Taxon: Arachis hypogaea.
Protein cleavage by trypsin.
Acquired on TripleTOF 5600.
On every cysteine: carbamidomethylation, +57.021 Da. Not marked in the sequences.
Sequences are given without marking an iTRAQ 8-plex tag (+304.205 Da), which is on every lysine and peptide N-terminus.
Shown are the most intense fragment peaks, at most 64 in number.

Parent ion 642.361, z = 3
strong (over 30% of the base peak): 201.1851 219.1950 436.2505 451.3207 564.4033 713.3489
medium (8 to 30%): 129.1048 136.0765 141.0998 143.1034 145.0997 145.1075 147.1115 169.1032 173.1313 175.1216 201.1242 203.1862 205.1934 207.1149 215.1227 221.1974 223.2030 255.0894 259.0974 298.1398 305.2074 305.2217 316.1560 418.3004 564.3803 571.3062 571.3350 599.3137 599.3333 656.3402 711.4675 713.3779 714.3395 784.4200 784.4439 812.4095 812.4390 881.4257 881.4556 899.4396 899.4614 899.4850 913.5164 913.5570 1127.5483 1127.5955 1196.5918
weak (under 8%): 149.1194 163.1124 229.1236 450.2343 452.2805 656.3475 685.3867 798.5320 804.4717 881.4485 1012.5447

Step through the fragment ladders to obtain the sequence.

With m/z 642.361 and charge 3+, the precursor has a neutral mass of 1924.061 Da.

Stepping through the y ions from the C-terminus, beginning from water plus a proton (19.018):
y1 451.3207: +432.3029 = K(+304.21)
y2 564.4033: +113.0826 = L/I
y3 711.4675: +147.0642 = F
y5 913.5164: +202.0489 = tentatively D + S, order unknown
How far from the last y ion to MH+? 1011.55 = a gap, not read here

The b ladder begins at 1.007 (a proton) and is read from the N-terminus:
b1 436.2505: +435.2432 = M with the terminal +304.21
b2 599.3137: +163.0632 = Y
b3 656.3402: +57.0265 = G
b4 713.3489: +57.0087 = G
b6 899.4614: +186.1125 = tentatively S + V, order unknown
b7 1012.5447: +113.0833 = L/I

These steps get as far as MYGG(186.1125 Da)L(202.0489 Da)FLK, leaving the gaps open. Any L could be I.

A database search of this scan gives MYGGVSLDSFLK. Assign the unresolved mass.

186.1125 Da is VS, whose residues add up to 186.100.
202.0489 Da is DS, whose residues add up to 202.059.
Whole peptide: calculated 1924.059 Da, measured 1924.061.

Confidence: 99%
Peak identities: 451.3207 = y1; 564.4033 = y2; 711.4675 = y3; 913.5164 = y5; 436.2505 = b1; 599.3137 = b2; 656.3402 = b3; 713.3489 = b4; 812.4390 = b5; 899.4614 = b6; 1012.5447 = b7; 1127.5483 = b8; 881.4485 = b6-H2O; 1196.5918 = b9-H2O; 136.0765 = Y immonium